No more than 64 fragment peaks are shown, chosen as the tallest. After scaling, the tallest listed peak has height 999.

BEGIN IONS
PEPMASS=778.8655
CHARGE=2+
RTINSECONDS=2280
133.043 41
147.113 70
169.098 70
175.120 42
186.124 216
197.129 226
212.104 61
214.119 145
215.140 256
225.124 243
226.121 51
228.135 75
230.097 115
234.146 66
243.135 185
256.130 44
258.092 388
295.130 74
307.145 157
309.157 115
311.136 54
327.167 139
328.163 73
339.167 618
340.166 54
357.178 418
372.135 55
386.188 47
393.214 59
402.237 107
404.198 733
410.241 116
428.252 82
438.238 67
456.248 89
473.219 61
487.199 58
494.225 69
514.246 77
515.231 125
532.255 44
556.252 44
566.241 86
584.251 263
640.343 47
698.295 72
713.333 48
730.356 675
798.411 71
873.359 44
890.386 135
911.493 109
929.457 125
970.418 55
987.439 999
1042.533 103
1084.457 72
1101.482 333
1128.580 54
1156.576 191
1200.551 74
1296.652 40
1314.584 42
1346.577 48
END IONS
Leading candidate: ELNVNPC[Carbamidomethyl]PTQPC[Carbamidomethyl]K
Confidence: 0.99
Other possibilities: n/a
Modifications: carbamidomethylation on C7 and carbamidomethylation on C12; Mass error: +2.7 ppm; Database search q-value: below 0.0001; Protein: NPC intracellular cholesterol transporter 2 (NPC2, A0A6J2BCN1); Species: Zalophus californianus; Order not shown by the fragments: E1-L2, P8-T9
Fragment ions: 133.04 is Imm-C(cam), 147.11 is y1, 186.12 is internal NV-CO, 212.10 is internal NP, 214.12 is internal NV, 215.14 is a2, 225.12 is b2-H2O, 226.12 is internal QP, 228.14 is internal LN, 230.10 is internal PC[Carbamidomethyl]-CO, 243.14 is b2, 258.09 is internal PC[Carbamidomethyl], 307.15 is y2, 309.16 is internal PTQ-H2O, 327.17 is internal PTQ, 328.16 is internal NVN, 339.17 is b3-H2O, 357.18 is b3, 372.14 is internal NPC[Carbamidomethyl], 386.19 is y3-H2O, 404.20 is y3, 428.25 is a4, 438.24 is b4-H2O, 456.25 is b4, 487.20 is internal C[Carbamidomethyl]PTQ, 494.23 is y8++, 514.25 is y4-H2O, 515.23 is y4-NH3, 532.26 is y4, 584.25 is internal PC[Carbamidomethyl]PTQ, 713.33 is y6-NH3, 730.36 is y6, 873.36 is y7-NH3, 890.39 is y7, 970.42 is y8-NH3, 987.44 is y8, 1084.46 is y9-NH3, 1101.48 is y9, 1200.55 is y10, 1314.58 is y11
Apparently also in the isolation window: RPISADSAIMNPASK, 2+, precursor 779.41. Ions: 234.15 is y2, 402.24 is y4, 640.34 is b6, 798.41 is b8, 911.49 is b9, 1042.53 is b10, 1156.58 is b11

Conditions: organism=Zalophus californianus. Peptides were produced with trypsin as the protease. The instrument was Orbitrap Fusion Lumos.